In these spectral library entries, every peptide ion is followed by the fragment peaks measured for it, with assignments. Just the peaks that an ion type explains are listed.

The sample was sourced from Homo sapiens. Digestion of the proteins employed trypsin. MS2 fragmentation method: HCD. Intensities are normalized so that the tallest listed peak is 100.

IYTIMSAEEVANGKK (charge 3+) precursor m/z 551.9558
102.06 12 = Imm-E; 104.05 9 = Imm-M; 129.10 25 = y1-H2O; 130.09 12 = y1-NH3;
136.08 100 = Imm-Y; 147.11 21 = y1; 187.14 70 = internal-TI-CO; 215.14 36 = internal-TI;
249.16 76 = a2; 277.16 18 = b2; 360.19 20 = b3-H2O; 378.20 9 = b3;
446.27 14 = y4; 516.77 9 = y10++; 517.31 28 = y5; 582.29 23 = y11++;
616.38 23 = y6; 689.36 8 = y13++; 745.42 20 = y7; 762.39 17 = b7-H2O;
874.47 23 = y8; 945.50 21 = y9; 1032.53 53 = y10; 1163.57 46 = y11
P(correct): 0.99

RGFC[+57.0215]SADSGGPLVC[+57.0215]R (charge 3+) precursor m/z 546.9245
120.08 82 = Imm-F; 155.08 14 = internal-GP; 175.12 20 = y1; 322.68 77 = y5++;
335.15 37 = y2; 434.22 80 = y3; 521.23 28 = b4; 590.25 26 = b5-H2O;
608.26 43 = b5; 644.36 100 = y5; 651.30 15 = a6; 679.30 39 = b6;
701.38 39 = y6; 758.40 53 = y7; 794.33 61 = b7; 845.44 39 = y8;
960.46 26 = y9; 977.40 18 = b10-H2O; 995.41 46 = b10
P(correct): 0.99

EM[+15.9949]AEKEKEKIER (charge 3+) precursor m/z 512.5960
175.12 59 = y1; 213.09 28 = b2-CH4SO; 240.13 45 = internal-EK-H2O; 258.14 14 = internal-EK;
259.07 54 = b2-H2O; 264.66 14 = y4-NH3++; 273.17 13 = y4++; 304.16 30 = y2;
328.69 25 = y5-H2O++; 330.11 21 = b3-H2O; 401.74 22 = y6++; 417.25 87 = y3;
457.26 13 = y7-H2O++; 458.22 15 = internal-AEKE; 466.27 13 = y7++; 469.58 13 = y11+++;
506.59 44 = prec-H2O+++; 530.31 76 = y8++; 545.34 83 = y4; 585.83 32 = y9-H2O++;
594.83 24 = y9++; 630.35 100 = y10++; 674.38 53 = y5
P(correct): 0.99

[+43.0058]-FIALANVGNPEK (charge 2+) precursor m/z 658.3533
147.11 23 = y1; 163.09 42 = a1; 191.08 72 = b1; 304.17 100 = b2;
373.21 57 = y3; 375.20 94 = b3; 487.25 12 = y4; 488.28 20 = b4;
544.27 45 = y5; 643.34 16 = y6; 757.38 47 = y7; 828.42 92 = y8;
941.50 55 = y9; 1012.54 65 = y10
P(correct): 0.99